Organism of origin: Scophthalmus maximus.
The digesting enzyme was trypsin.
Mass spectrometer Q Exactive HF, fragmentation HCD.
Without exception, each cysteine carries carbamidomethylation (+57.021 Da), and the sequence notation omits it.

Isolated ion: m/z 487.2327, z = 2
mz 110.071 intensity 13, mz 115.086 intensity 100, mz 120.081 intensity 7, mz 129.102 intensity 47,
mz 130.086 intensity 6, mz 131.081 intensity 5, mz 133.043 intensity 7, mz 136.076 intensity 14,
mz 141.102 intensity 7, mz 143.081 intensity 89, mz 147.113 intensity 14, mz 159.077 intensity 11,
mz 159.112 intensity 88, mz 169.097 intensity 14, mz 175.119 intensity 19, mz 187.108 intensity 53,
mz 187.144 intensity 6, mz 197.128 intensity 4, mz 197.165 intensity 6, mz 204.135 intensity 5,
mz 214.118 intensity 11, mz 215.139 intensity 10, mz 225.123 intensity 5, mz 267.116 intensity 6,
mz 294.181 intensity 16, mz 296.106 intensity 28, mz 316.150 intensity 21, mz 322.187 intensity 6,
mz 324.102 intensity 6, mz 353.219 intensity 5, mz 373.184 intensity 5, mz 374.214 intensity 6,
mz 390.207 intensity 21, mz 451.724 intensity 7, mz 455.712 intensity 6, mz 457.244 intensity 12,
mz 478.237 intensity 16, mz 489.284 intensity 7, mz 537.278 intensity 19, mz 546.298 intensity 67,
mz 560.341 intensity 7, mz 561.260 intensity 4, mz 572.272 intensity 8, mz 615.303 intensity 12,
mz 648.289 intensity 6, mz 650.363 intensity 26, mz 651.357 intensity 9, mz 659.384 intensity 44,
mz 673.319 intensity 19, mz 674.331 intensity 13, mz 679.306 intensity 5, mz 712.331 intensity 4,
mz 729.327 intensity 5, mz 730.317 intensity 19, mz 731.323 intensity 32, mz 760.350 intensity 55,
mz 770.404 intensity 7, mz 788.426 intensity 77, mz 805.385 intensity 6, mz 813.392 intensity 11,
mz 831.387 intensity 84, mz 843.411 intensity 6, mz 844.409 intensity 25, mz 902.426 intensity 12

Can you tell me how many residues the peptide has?
Residues: 9.

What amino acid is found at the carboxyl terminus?
Lysine (K).

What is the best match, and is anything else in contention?
AAASTDYFK
Probability correct: 0.99
Could also be: -

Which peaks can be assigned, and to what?
115.09 → a(2)
143.08 → b(2)
831.39 → y(7)
760.35 → y(6)
129.10 → y(1)-H2O
673.32 → y(5)
294.18 → y(2)
136.08 → Imm-Y
147.11 → y(1)
457.24 → y(3)
902.43 → y(8)
214.12 → b(3)
572.27 → y(4)
120.08 → Imm-F
130.09 → y(1)-NH3

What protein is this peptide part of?
Pyruvate dehydrogenase E1 component subunit alpha (F2P81_008801, A0A6A4SXK4), residues 281 to 289; number of other genes with the same peptide: 2.